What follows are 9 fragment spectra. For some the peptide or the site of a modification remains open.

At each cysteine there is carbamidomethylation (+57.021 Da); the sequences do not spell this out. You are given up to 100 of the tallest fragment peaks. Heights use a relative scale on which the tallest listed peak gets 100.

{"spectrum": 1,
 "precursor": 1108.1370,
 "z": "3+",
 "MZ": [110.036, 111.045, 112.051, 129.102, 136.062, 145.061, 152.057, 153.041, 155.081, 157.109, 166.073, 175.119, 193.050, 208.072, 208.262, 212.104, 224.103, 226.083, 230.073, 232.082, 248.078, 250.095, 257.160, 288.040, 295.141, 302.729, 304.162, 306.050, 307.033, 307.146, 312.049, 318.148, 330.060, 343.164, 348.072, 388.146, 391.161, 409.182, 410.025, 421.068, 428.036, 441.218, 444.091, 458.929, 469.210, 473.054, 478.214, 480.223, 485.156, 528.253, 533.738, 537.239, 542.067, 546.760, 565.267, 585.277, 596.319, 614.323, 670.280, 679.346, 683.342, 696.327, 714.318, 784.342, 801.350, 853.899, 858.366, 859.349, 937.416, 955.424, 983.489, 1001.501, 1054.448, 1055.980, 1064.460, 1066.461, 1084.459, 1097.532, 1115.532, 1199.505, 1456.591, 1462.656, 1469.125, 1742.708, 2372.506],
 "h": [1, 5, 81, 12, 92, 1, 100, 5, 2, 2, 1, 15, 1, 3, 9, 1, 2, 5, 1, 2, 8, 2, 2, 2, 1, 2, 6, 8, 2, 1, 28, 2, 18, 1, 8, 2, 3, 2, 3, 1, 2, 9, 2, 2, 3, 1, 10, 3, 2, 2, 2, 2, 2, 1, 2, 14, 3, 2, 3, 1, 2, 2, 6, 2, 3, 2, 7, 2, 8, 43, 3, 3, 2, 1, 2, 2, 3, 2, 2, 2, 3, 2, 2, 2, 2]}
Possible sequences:
1. KAGGGGSVSGSGVGGPGS(+79.97)AAGGGDGGGSNEPGSEGSHER at M+2: 0.80
2. KAGGGGSVSGSGVGGPGSAAGGGDGGGS(+79.97)NEPGSEGSHER at M+2: 0.05
Measured neutral mass: 3321.389 Da (M+2 peak)
Labelled peaks (first sequence): 157.109 [y1-H2O], 175.119 [y1], 212.104 [internal-GGP], 257.160 [b3], 304.162 [y2], 388.146 [internal-GSNE], 441.218 [y3], 469.210 [y9-H2O++], 478.214 [y9++], 528.253 [y4], 533.738 [y10-H2O++], 585.277 [y5], 596.319 [b8-H2O], 614.323 [b8], 683.342 [b9-H2O], 714.318 [y6], 801.350 [y7], 858.366 [y8], 937.416 [y9-H2O], 955.424 [y9], 983.489 [b13-H2O], 1001.501 [b13], 1054.448 [y24-H3PO4++], 1066.461 [y10-H2O], 1084.459 [y10], 1097.532 [b15-H2O], 1115.532 [b15], 1456.591 [y15], 1742.708 [y19]

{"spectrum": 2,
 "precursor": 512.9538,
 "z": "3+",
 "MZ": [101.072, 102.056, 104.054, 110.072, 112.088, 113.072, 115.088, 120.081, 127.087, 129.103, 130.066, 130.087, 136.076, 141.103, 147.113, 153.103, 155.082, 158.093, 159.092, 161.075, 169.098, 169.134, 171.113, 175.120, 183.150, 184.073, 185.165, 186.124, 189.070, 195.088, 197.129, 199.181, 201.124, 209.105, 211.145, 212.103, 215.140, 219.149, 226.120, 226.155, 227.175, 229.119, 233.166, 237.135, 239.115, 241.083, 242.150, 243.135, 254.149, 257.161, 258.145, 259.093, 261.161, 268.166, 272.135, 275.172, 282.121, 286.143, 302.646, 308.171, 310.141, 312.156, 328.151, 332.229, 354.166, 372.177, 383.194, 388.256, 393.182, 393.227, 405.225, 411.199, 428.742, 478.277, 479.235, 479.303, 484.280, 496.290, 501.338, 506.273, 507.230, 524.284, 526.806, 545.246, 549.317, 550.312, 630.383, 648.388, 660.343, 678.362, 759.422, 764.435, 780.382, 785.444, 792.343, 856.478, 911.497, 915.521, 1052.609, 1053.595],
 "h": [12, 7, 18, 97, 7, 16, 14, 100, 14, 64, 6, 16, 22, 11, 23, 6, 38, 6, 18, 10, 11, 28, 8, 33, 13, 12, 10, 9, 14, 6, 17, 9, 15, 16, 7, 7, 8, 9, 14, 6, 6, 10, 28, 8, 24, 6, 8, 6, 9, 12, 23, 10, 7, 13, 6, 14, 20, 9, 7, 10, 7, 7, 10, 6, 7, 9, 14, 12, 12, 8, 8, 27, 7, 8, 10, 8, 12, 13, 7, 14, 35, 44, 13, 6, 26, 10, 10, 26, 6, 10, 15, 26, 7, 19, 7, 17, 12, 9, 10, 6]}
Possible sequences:
1. HTTALPGVEELLQK at M+1: 0.99
Cleavages seen: 11 of 13; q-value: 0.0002; Measured neutral mass: 1535.840 Da (M+1 peak); Order not shown by the fragments: H1-T2, T3-A4
Labelled peaks: 101.072 [imm Q], 102.056 [imm E], 110.072 [imm H], 129.103 [y1-H2O], 130.087 [y1-NH3], 147.113 [y1], 239.115 [b2], 254.149 [internal-PGV], 257.161 [y2-H2O], 258.145 [y2-NH3], 268.166 [internal-LPG], 275.172 [y2], 354.166 [internal-EEL-H2O], 372.177 [internal-EEL], 383.194 [internal-PGVE], 388.256 [y3], 411.199 [b4], 484.280 [internal-ELLQ], 496.290 [a5], 501.338 [y4], 506.273 [b5-H2O], 524.284 [b5], 630.383 [y5], 660.343 [b7-H2O], 678.362 [b7], 759.422 [y6], 915.521 [y8]

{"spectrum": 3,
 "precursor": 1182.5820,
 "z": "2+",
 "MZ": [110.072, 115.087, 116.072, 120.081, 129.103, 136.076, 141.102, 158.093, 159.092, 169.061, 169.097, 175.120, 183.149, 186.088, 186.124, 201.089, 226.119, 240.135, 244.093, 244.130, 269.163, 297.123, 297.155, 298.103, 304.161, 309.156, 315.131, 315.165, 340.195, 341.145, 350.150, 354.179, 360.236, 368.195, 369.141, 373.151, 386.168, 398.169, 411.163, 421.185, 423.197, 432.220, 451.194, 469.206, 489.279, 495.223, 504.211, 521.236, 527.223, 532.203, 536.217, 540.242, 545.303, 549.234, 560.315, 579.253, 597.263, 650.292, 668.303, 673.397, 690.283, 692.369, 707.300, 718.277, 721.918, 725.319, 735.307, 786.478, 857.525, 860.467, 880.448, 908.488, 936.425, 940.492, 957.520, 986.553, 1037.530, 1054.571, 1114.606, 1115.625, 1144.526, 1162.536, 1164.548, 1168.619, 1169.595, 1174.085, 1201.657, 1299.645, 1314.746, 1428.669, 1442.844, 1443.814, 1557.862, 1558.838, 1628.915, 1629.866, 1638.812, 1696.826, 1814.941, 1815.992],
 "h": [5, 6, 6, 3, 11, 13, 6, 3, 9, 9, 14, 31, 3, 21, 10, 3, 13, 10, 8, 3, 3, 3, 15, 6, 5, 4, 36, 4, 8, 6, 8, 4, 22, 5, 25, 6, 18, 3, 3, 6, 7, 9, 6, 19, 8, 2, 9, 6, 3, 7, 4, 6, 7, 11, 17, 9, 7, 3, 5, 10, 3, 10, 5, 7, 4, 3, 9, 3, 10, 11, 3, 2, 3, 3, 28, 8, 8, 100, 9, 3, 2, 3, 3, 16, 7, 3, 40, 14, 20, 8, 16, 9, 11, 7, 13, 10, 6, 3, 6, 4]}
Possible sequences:
1. GAPAAGGDAGPLEMNPPPAFIQER at M+1: 0.99
Cleavages seen: 17 of 23; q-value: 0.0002; Measured neutral mass: 2363.149 Da (M+1 peak); Order not shown by the fragments: G1-P3, G6-D8, P11-L12, P18-A19
Labelled peaks: 120.081 [imm F], 158.093 [y1-NH3], 175.120 [y1], 186.088 [internal-AGG], 226.119 [b3], 240.135 [internal-APA], 244.093 [internal-GDA], 269.163 [a4], 297.155 [b4], 304.161 [y2], 309.156 [internal-NPP], 340.195 [a5], 341.145 [internal-DAGP], 354.179 [internal-PAAGG], 368.195 [b5], 432.220 [y3], 469.206 [internal-PAAGGD], 545.303 [y4], 579.253 [b8-H2O], 597.263 [b8], 650.292 [b9-H2O], 668.303 [b9], 692.369 [y5], 707.300 [b10-H2O], 725.319 [b10], 860.467 [y7], 940.492 [y8-NH3], 957.520 [y8], 1037.530 [y9-NH3], 1054.571 [y9], 1168.619 [y10], 1299.645 [y11], 1428.669 [y12], 1638.812 [y14]

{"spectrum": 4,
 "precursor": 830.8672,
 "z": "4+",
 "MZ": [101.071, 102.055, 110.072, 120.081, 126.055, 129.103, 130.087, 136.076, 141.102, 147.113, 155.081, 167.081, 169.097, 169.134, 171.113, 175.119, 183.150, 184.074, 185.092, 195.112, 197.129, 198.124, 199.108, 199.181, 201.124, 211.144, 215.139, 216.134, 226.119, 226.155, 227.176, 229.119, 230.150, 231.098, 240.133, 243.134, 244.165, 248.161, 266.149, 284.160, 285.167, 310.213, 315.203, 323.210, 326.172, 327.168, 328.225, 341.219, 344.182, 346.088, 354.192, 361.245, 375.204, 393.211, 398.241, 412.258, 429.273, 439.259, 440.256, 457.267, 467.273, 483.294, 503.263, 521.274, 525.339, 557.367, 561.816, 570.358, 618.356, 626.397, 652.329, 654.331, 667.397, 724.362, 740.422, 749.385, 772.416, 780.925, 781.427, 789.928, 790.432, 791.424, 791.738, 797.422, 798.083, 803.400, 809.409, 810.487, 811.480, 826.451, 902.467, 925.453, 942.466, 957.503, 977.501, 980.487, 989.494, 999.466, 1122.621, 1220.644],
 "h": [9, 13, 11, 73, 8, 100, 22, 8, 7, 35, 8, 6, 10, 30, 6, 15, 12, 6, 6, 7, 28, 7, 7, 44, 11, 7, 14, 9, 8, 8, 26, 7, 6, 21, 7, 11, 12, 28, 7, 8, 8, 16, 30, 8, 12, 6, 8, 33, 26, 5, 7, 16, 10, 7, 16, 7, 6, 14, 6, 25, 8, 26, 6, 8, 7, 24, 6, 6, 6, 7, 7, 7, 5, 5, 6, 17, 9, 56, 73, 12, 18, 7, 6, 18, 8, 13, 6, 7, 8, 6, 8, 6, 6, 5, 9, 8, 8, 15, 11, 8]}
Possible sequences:
1. KSPVLEDDDFES(+79.97)DADDKILS(+79.97)EAEKPAPAK at M+1: 0.90
Cleavages seen: 9 of 28; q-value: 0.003; Measured neutral mass: 3319.440 Da (M+1 peak); Order not shown by the fragments: K1-S2, P3-V4, E6-D9, F10-E21, E23-K24, P25-A26, P27-A28
Labelled peaks: 102.055 [imm E], 120.081 [imm F], 129.103 [y1-H2O], 130.087 [y1-NH3], 147.113 [y1], 198.124 [b2-H2O], 199.108 [b2-NH3], 201.124 [y2-NH3], 216.134 [b2], 240.133 [internal-APA], 266.149 [internal-PAP], 284.160 [internal-SPV], 310.213 [internal-PVL], 315.203 [y3], 346.088 [internal-DDD], 412.258 [b4], 439.259 [internal-PVLE], 483.294 [y5], 525.339 [b5], 561.816 [y11-H3PO4++], 618.356 [y12-H3PO4++], 740.422 [y7], 797.422 [y15-H3PO4++], 811.480 [y8], 999.466 [b9], 1122.621 [y11-H3PO4]

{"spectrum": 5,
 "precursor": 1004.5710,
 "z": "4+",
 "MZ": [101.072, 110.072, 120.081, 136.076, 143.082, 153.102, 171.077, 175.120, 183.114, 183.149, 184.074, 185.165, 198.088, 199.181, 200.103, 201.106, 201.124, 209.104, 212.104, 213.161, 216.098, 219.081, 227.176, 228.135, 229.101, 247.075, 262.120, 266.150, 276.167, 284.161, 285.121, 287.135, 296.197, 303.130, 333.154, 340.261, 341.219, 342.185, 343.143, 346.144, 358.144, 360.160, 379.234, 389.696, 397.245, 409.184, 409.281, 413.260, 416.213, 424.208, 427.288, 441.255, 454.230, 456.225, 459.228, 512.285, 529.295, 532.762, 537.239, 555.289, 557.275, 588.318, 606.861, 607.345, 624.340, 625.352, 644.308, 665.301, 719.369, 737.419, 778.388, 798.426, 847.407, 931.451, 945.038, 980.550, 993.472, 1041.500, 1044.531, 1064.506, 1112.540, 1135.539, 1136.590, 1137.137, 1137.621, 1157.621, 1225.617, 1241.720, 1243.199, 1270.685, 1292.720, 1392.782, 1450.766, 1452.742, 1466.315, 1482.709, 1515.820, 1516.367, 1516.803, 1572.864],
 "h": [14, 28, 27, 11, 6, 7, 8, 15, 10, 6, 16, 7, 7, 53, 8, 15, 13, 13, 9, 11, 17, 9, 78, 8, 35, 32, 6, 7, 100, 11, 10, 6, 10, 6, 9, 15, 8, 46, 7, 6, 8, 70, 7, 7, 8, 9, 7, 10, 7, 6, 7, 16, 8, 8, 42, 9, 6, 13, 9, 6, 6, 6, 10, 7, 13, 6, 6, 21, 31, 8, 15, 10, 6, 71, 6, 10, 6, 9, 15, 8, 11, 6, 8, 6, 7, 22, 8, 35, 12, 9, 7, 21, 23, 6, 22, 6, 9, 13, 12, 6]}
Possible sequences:
1. ILISTNPMLVFGGSTPINTAIRPLVHILLPDQTVDTR at M+2: 0.75
2. ILISTN(+0.98)PMLVFGGSTPINTAIRPLVHILLPDQTVDTR at M+1: 0.10
Measured neutral mass: 4014.255 Da (M+2 peak)
Labelled peaks (first sequence): 101.072 [imm Q], 110.072 [imm H], 120.081 [imm F], 175.120 [y1], 199.181 [a2], 227.176 [b2], 262.120 [internal-FGG], 276.167 [y2], 285.121 [internal-STN-H2O], 287.135 [internal-NTA], 303.130 [internal-STN], 340.261 [b3], 342.185 [internal-PML], 343.143 [internal-NPM], 409.184 [y7-NH3++], 409.281 [b4-H2O], 416.213 [internal-ISTN], 427.288 [b4], 441.255 [internal-PMLV], 454.230 [internal-LPDQ], 625.352 [b6-NH3], 719.369 [y6], 931.451 [y8], 1044.531 [y9], 1157.621 [y10], 1241.720 [y22++], 1270.685 [y11], 1392.782 [y26++], 1466.315 [y27++], 1515.820 [y28++]

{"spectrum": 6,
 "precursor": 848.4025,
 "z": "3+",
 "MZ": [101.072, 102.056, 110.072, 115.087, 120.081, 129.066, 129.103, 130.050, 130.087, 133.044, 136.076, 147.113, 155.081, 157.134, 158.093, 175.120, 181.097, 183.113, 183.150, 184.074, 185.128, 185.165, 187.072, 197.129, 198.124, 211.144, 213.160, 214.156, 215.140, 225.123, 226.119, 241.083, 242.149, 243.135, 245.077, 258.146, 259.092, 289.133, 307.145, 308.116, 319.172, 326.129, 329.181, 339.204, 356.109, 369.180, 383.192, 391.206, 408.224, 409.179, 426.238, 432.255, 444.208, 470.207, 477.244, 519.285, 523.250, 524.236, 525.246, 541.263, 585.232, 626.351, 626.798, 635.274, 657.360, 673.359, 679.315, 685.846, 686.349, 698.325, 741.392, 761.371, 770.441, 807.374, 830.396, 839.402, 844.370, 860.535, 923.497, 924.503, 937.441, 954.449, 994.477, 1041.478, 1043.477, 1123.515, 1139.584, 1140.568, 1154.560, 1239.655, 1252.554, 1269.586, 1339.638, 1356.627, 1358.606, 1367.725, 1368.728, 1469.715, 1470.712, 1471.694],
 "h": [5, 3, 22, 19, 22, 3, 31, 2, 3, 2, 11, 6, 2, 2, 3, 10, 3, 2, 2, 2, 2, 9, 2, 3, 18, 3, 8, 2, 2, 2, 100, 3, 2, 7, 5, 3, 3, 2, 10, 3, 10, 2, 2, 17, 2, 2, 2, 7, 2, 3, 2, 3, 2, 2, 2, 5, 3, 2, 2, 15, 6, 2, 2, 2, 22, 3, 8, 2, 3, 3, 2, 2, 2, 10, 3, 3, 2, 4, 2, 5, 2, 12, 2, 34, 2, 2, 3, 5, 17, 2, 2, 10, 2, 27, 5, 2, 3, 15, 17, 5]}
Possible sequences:
1. RAYPTSFNGEEEEDFIPGVEQK at M+1: 0.85
Cleavages seen: 8 of 21; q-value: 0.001; Measured neutral mass: 2542.186 Da (M+1 peak); Order not shown by the fragments: R1-Y3, P4-N8, E12-F15, P17-Q21
Labelled peaks: 101.072 [imm Q], 102.056 [imm E], 120.081 [imm F], 129.103 [y1-H2O], 130.087 [y1-NH3], 136.076 [imm Y], 147.113 [y1], 243.135 [y4-H2O++], 258.146 [y2-NH3], 329.181 [y6++], 391.206 [b3], 657.360 [y6], 770.441 [y7], 937.441 [b8], 994.477 [b9], 1123.515 [b10], 1252.554 [b11]

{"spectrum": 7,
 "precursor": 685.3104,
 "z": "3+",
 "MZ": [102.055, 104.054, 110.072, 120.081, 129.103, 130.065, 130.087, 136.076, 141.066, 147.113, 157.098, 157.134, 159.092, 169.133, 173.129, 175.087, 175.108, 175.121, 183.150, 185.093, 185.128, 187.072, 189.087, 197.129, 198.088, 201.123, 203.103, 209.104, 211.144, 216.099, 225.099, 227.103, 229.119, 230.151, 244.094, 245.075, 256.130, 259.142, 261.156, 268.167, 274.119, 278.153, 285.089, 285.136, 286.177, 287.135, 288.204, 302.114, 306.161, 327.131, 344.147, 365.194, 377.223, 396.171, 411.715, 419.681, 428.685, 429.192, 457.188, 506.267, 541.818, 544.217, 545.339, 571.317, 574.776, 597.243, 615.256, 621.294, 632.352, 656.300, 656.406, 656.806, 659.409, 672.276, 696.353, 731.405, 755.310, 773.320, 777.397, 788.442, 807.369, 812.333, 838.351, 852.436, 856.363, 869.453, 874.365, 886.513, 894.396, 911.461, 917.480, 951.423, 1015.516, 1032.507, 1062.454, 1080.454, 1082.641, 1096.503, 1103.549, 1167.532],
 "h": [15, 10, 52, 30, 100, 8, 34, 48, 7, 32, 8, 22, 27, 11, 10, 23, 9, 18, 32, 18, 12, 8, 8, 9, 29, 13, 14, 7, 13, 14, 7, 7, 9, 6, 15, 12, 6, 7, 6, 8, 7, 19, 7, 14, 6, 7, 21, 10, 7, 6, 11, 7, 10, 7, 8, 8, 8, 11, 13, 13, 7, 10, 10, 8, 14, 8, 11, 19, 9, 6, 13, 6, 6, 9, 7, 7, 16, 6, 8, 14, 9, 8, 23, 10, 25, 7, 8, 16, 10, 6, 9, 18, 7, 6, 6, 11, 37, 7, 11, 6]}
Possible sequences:
1. STMHSAGTTVEGSWDEVMK at M+1: 0.99
Cleavages seen: 16 of 18; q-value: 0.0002; Measured neutral mass: 2052.909 Da (M+1 peak); Order not shown by the fragments: S1-T2, M3-H4
Labelled peaks: 102.055 [imm E], 104.054 [imm M], 110.072 [imm H], 129.103 [y1-H2O], 130.087 [y1-NH3], 147.113 [y1], 159.092 [imm W], 189.087 [b2], 198.088 [internal-SAG-H2O], 216.099 [internal-SAG], 278.153 [y2], 302.114 [b3-H2O], 344.147 [internal-DEV], 377.223 [y3], 428.685 [b9-H2O++], 429.192 [a4], 457.188 [b4], 506.267 [y4], 544.217 [b5], 597.243 [b6-H2O], 615.256 [b6], 621.294 [y5], 672.276 [b7], 755.310 [b8-H2O], 773.320 [b8], 807.369 [y6], 856.363 [b9-H2O], 874.365 [b9], 894.396 [y7], 951.423 [y8], 1062.454 [y9-H2O], 1080.454 [y9]

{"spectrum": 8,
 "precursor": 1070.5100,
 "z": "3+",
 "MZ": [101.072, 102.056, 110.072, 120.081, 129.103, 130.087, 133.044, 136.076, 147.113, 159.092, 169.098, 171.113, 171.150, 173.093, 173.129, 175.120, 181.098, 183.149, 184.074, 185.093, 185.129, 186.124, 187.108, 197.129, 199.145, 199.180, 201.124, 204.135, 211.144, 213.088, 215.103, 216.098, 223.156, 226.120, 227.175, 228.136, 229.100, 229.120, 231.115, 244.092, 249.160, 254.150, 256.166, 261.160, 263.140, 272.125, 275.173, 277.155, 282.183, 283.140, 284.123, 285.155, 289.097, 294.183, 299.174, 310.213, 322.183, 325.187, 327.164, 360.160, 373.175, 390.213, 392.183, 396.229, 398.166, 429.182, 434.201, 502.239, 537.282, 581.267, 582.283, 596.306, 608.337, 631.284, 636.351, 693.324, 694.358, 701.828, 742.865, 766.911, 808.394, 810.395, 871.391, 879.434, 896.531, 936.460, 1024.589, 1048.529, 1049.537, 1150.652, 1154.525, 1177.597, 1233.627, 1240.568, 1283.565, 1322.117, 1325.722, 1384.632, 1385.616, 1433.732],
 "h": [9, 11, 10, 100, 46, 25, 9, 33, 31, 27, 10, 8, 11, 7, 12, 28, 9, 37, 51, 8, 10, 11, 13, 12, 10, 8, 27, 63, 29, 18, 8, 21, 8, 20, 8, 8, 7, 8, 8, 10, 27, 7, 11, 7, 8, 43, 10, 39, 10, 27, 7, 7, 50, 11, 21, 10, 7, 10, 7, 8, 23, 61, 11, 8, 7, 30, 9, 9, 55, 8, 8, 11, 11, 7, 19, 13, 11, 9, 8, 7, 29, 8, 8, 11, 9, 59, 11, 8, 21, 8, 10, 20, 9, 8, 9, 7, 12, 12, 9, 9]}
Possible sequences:
1. VVGAGPDVDTNEFTVGDVVCGALGAGDVFWGK at M+1: 0.90
Cleavages seen: 15 of 31; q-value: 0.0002; Measured neutral mass: 3208.508 Da (M+1 peak); Order not shown by the fragments: A4-D7, V8-D9, T10-E12, F13-C20, G21-A22, G26-D27
Labelled peaks: 102.056 [imm E], 120.081 [imm F], 129.103 [y1-H2O], 130.087 [y1-NH3], 133.044 [imm C(cam)], 147.113 [y1], 159.092 [imm W], 171.150 [a2], 186.124 [y2-H2O], 187.108 [y2-NH3], 199.145 [b2], 204.135 [y2], 226.120 [internal-AGP], 228.136 [internal-VGA], 244.092 [internal-AGD], 256.166 [b3], 272.125 [internal-VGD], 283.140 [internal-GAGP], 285.155 [internal-VGAG], 289.097 [internal-CGA], 299.174 [internal-GALG], 373.175 [internal-TVGD], 390.213 [y3], 537.282 [y4], 596.306 [b7], 636.351 [y5], 808.394 [y7], 810.395 [b9], 879.434 [y8], 936.460 [y9], 1049.537 [y10], 1154.525 [b12], 1177.597 [y12], 1384.632 [b14-H2O], 1385.616 [b14-NH3]

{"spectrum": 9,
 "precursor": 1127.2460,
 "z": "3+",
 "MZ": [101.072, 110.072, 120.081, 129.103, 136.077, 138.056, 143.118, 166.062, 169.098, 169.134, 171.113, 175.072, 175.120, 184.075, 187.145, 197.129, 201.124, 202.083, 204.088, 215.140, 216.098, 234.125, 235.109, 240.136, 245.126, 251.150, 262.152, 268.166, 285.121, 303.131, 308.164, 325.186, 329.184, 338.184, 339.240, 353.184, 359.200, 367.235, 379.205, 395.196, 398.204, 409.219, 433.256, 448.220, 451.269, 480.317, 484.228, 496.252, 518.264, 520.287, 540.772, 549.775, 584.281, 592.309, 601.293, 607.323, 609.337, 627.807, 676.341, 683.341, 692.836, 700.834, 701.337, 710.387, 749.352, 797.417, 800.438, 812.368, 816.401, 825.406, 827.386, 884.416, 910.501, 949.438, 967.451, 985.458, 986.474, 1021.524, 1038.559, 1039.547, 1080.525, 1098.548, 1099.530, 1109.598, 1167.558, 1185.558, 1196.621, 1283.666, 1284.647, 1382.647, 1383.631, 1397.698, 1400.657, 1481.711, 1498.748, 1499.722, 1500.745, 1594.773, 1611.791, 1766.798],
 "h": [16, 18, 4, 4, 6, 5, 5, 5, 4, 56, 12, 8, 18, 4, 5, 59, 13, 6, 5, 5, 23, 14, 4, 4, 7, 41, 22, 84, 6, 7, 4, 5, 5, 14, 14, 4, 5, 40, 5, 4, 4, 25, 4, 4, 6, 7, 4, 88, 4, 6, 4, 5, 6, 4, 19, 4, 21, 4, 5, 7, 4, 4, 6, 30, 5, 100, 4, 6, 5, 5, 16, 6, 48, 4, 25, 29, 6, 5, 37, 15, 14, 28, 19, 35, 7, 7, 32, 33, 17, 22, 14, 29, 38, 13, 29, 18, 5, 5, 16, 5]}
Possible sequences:
1. IHSLSSSDGTLSSQPVAVLTNSSAQISTLSFSR at M+2: 0.99
Cleavages seen: 24 of 32; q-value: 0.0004; Measured neutral mass: 3378.716 Da (M+2 peak); Order not shown by the fragments: I1-H2, S5-D8, S13-Q14, V16-L19
Labelled peaks: 101.072 [imm Q], 110.072 [imm H], 120.081 [imm F], 143.118 [internal-VA-CO], 169.134 [internal-PV-CO], 171.113 [internal-VA], 175.072 [internal-SS], 175.120 [y1], 187.145 [internal-TL-CO], 197.129 [internal-PV], 201.124 [internal-SL], 202.083 [internal-NS], 215.140 [internal-TL], 216.098 [internal-SQ], 235.109 [internal-SF], 245.126 [y2-NH3], 251.150 [b2], 262.152 [y2], 268.166 [internal-PVA], 285.121 [internal-SSQ-H2O], 303.131 [internal-SSQ], 325.186 [internal-QPV], 329.184 [internal-LTN], 338.184 [b3], 367.235 [internal-PVAV], 409.219 [y3], 433.256 [b4-H2O], 451.269 [b4], 480.317 [internal-PVAVL], 484.228 [b10-H2O++], 496.252 [y4], 520.287 [b5-H2O], 540.772 [b11-H2O++], 549.775 [b11++], 584.281 [b12-H2O++], 592.309 [y5-NH3], 607.323 [b6-H2O], 609.337 [y5], 627.807 [b13-H2O++], 700.834 [b14++], 701.337 [b14++ isotope], 710.387 [y6], 749.352 [b15++], 797.417 [y7], 825.406 [b17-H2O++], 827.386 [b8], 884.416 [b9], 910.501 [y8], 967.451 [b10-H2O], 985.458 [b10], 1021.524 [y9-NH3], 1038.559 [y9], 1080.525 [b11-H2O], 1098.548 [b11], 1109.598 [y10], 1167.558 [b12-H2O], 1185.558 [b12], 1196.621 [y11], 1283.666 [y12], 1382.647 [b14-H2O], 1383.631 [b14-NH3], 1397.698 [y13], 1400.657 [b14], 1481.711 [y14-NH3], 1498.748 [y14]

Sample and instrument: Sample species: Neurospora crassa. The study asks how Neurospora crassa changes protein phosphorylation in the first minutes after sensing plant cell wall-related sugars. Sucrose-grown wild-type mycelium was starved briefly, then shifted for 2 min to D-galacturonic acid plus L-rhamnose, D-glucose, D-xylose, cellobiose or glucomannodextrins, or kept for 1 h without carbon, with 4 biological replicates. Global proteome and IMAC-enriched phosphoproteome were measured label-free. Digestion: trypsin. The mass spectrometer was Q Exactive.